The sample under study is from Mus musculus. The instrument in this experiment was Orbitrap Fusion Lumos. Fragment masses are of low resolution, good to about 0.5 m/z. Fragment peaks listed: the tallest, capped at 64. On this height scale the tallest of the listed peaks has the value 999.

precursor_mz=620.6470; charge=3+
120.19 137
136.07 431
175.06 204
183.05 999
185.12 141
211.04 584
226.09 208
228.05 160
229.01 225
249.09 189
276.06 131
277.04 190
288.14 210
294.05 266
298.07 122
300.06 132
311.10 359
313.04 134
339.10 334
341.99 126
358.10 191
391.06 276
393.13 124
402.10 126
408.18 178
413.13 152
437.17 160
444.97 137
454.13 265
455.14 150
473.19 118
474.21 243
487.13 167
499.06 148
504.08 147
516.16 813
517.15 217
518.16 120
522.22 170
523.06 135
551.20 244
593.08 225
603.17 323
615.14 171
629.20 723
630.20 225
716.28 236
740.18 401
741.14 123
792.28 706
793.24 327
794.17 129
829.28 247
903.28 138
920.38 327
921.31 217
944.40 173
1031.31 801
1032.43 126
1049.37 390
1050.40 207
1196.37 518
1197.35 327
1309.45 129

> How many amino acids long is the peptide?
15 residues in total.

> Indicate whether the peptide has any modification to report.
Yes, cyclisation to pyroglutamate on the N-terminus.

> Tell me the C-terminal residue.
The residue is arginine (R).

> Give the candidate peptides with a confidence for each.
[-17.0265]-QNLDPLFEQYINNLR (prob. 0.99)

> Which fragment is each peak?
- 120.19: F immonium
- 136.07: Y immonium
- 175.06: y(1)
- 226.09: b(2)
- 288.14: y(2)
- 311.10: a(3)
- 339.10: b(3)
- 402.10: y(3)
- 454.13: b(4)
- 499.06: y(4)-NH3
- 516.16: y(4)
- 517.15: y(4) 13C
- 551.20: b(5)
- 629.20: y(5)
- 630.20: y(5) 13C
- 792.28: y(6)
- 793.24: y(6) 13C
- 920.38: y(7)
- 921.31: y(7) 13C
- 1049.37: y(8)
- 1050.40: y(8) 13C
- 1196.37: y(9)
- 1197.35: y(9) 13C
- 1309.45: y(10)

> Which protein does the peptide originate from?
Keratin, type II cytoskeletal 5 (Krt5, Q922U2), residues 207 to 221.

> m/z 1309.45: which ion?
At m/z 1309.45: y(10), corresponding to the last 10 residues (LFEQYINNLR), charge 1+.